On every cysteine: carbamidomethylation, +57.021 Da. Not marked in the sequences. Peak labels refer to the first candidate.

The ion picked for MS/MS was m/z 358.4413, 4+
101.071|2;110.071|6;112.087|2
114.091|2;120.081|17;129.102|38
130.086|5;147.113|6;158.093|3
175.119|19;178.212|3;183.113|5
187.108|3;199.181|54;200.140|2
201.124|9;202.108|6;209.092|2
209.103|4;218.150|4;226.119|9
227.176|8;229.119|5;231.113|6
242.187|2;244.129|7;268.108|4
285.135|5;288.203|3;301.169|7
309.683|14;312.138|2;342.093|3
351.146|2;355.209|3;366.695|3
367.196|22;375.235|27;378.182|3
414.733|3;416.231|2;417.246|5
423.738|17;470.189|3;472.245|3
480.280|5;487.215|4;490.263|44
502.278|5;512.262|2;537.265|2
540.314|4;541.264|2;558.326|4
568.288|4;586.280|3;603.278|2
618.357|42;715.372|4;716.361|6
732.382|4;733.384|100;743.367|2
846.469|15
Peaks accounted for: 175.12 -> y(1) +R, 375.24 -> y(3) +IS, 490.26 -> y(4) +N[+0.9840], 416.23 -> y(7)^2 +DII, 244.13 -> b(2) +KD, 487.22 -> b(4) +N[+0.9840]Q, 158.09 -> y(1)-17, 472.25 -> y(4)-18, 226.12 -> b(2)-18, 470.19 -> b(4)-17, 101.07 -> immonium Q, 112.09 -> immonium R-17
Proposed peptide: KDN[+0.9840]QIDIIN[+0.9840]ISR (moderate, 80%); alternatively KDNQ[+0.9840]IDIIN[+0.9840]ISR (very weak, 20%)
Localization is not certain.

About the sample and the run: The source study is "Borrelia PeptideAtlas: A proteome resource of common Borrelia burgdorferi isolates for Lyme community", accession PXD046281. Material from Borreliella burgdorferi was analysed. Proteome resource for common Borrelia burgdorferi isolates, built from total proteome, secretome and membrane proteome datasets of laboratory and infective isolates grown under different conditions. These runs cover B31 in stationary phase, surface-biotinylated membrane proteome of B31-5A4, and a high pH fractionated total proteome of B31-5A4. Recorded for this sample: run type: fraction series; strain: B31-5A4; extract: total proteome, high pH reversed-phase fractionation; fraction: fraction 2.